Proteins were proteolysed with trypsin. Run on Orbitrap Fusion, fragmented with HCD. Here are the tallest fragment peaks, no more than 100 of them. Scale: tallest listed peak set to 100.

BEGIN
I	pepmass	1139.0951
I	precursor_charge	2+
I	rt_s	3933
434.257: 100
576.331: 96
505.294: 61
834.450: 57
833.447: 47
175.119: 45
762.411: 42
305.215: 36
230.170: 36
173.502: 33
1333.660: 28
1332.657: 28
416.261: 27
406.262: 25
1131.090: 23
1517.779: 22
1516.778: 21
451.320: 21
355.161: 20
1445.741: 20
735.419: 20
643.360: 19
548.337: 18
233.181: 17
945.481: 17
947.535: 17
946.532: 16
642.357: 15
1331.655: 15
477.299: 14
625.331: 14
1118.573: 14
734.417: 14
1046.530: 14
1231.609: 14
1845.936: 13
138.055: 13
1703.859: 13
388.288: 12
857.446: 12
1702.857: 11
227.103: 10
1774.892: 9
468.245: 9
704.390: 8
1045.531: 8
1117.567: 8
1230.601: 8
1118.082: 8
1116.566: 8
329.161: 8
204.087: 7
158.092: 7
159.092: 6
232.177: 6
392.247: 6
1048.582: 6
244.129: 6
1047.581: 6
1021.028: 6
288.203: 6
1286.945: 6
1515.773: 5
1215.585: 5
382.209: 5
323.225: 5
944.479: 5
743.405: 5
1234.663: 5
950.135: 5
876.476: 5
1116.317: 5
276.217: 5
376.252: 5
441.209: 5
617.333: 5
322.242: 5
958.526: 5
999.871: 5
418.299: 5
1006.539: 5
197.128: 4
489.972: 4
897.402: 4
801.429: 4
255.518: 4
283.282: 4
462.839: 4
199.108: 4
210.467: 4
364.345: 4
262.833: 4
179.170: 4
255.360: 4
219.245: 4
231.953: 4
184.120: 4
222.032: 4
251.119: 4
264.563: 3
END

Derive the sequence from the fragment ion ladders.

The neutral mass of the precursor (m/z 1139.0951, 2+) is 2276.176 Da.

From a start of water plus a proton (19.018), the y ions read from the C-terminal end:
y1 175.119: +156.101 = R
y2 288.203: +113.084 = L/I
y3 416.261: +128.058 = Q
y5 642.357: +226.096 = a mass that would fit E + P
y6 743.405: +101.048 = T
y 857.446: +114.041 = a gap consistent with N, or G + G
y 944.479: +87.033 = S
y 1045.531: +101.052 = T
y 1116.566: +71.035 = A
y 1230.601: +114.035 = N
y 1331.655: +101.054 = T
y 1515.773: +184.118 = a mass that would fit A + L/I
MH+ minus the last y ion: 761.41 = a gap of unknown composition

The b ladder begins at 1.007 (a proton) and is read from the N-terminus:
b1 434.257: +433.250 = E with the terminal +304.21
b2 505.294: +71.037 = A
b3 576.331: +71.037 = A
b4 762.411: +186.080 = W
b5 833.447: +71.036 = A
b6 946.532: +113.085 = L/I
b7 1047.581: +101.049 = T

These singly charged ions give only part of the sequence: [+304.2071]-EAAWALTNATS{114.041}T{226.096}QLR. Read L as L or I.

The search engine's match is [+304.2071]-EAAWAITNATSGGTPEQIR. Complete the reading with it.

114.041 = GG (calculated 114.043)
226.096 = PE (calculated 226.095)
Calculated mass 2276.172 Da; observed 2276.176 Da.

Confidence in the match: high
What each peak is: 434.26 [b1], 576.33 [b3], 505.29 [b2], 833.45 [b5], 175.12 [y1], 762.41 [b4], 305.22 [intact tag], 416.26 [y3], 406.26 [a1], 1517.78 [b13-H2O 13C], 1516.78 [b13-H2O], 355.16 [internal PEQ], 548.34 [a3], 947.54 [b6 13C], 946.53 [b6], 642.36 [y5], 1331.66 [y13], 477.30 [a2], 625.33 [y5-NH3], 734.42 [a4], 857.45 [y8], 227.10 [internal PE], 468.25 [internal PEQI], 1045.53 [y10], 1117.57 [y11 13C], 1230.60 [y12], 1116.57 [y11], 329.16 [internal AAW], 158.09 [y1-NH3], 159.09 [W immonium], 1048.58 [b7 13C], 1047.58 [b7], 288.20 [y2], 1515.77 [y15], 944.48 [y9], 743.41 [y6], 199.11 [internal TP]